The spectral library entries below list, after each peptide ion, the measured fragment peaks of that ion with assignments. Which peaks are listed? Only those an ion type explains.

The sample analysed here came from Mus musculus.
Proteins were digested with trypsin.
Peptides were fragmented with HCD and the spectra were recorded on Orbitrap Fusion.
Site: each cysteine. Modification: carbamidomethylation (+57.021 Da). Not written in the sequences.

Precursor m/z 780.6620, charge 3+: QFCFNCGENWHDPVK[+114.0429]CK
110.071/12.55 <immonium H>
120.081/28.88 <immonium F>
129.102/9.07 <y1-H2O>
133.043/39.21 <immonium C(cam)>
147.112/8.33 <y1>
159.091/13.09 <immonium W>
248.139/24.69 <a2>
253.094/9.08 <int HD>
259.106/9.68 <b2-NH3>
275.081/7.71 <int NC>
276.134/12.23 <b2>
280.111/12.72 <int FC-CO>
307.143/32.10 <y2>
308.107/12.72 <int FC>
419.138/28.30 <b3-NH3>
422.149/6.11 <int CFN>
436.162/8.34 <b3>
439.269/6.36 <int PVK[+114.0429]>
499.248/8.06 <y7++>
549.279/31.05 <y3>
553.218/6.38 <int NWHD>
742.344/10.57 <y11++>
745.402/100.00 <y5>
774.666/19.92 <parent-H2O+++>
789.296/13.50 <b12-H2O++>
822.356/22.67 <y12++>
860.426/36.74 <y6>
870.863/12.83 <y13-NH3++>
879.379/22.89 <y13++>
896.351/5.96 <b14++>
944.394/7.01 <y14-NH3++>
952.909/10.87 <y14++>
997.495/21.88 <y7>
1025.353/8.20 <b8-H2O>
1032.928/7.52 <y15++>
1183.564/6.48 <y8>
1325.476/9.74 <b10-H2O>
Conf.: 0.99

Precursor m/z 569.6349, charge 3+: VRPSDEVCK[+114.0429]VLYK
102.055/3.55 <immonium E>
120.080/4.22 <b2-NH3++>
129.102/12.25 <y1-H2O>
130.086/13.39 <y1-NH3>
133.043/10.03 <immonium C(cam)>
136.076/12.48 <immonium Y>
147.113/20.57 <y1>
213.159/2.82 <int VL>
239.150/13.42 <b2-NH3>
256.177/10.97 <b2>
292.165/2.41 <y2-H2O>
300.118/2.42 <int PSD>
310.176/29.00 <y2>
342.214/4.03 <int K[+114.0429]V>
342.670/4.25 <b6++>
403.176/2.71 <int CK[+114.0429]>
423.260/15.53 <y3>
429.162/4.14 <int PSDE>
455.302/3.87 <int K[+114.0429]VL>
462.754/3.99 <y6++>
502.244/8.61 <int VCK[+114.0429]>
512.286/2.47 <y7++>
522.329/17.13 <y4>
555.288/42.07 <b5>
615.327/6.48 <int CK[+114.0429]VL>
618.360/2.43 <int K[+114.0429]VLY>
656.336/13.77 <a6>
666.322/2.77 <b6-H2O>
684.331/100.00 <b6>
755.401/9.20 <a7>
764.467/17.90 <y5>
783.400/33.11 <b7>
907.468/3.51 <y6-NH3>
915.434/4.17 <a8>
924.498/42.63 <y6>
943.431/11.21 <b8>
1023.563/4.36 <y7>
Conf.: 0.99

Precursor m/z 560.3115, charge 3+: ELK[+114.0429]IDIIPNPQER
175.119/5.38 <y1>
184.107/3.37 <int PN-CO>
212.103/14.21 <int PN>
215.138/3.13 <a2>
226.117/1.72 <int PQ>
229.117/2.12 <int ID>
265.140/4.57 <y4++>
356.227/2.11 <int LK[+114.0429]>
362.173/1.76 <y6-NH3++>
370.687/13.21 <y6++>
432.218/1.96 <y3>
467.263/4.35 <b3-H2O>
471.256/4.02 <int K[+114.0429]ID>
485.272/3.52 <b3>
512.249/4.94 <y4-NH3>
529.273/39.62 <y4>
580.345/5.50 <b4-H2O>
584.342/7.66 <int LK[+114.0429]ID>
598.354/2.91 <b4>
626.288/2.03 <y5-NH3>
643.315/12.45 <y5>
695.371/7.65 <b5-H2O>
713.382/5.64 <b5>
723.348/3.56 <y6-NH3>
740.369/100.00 <y6>
808.458/10.55 <b6-H2O>
826.466/17.08 <b6>
853.456/1.87 <y7>
921.541/2.14 <b7-H2O>
939.549/3.27 <b7>
Conf.: 0.99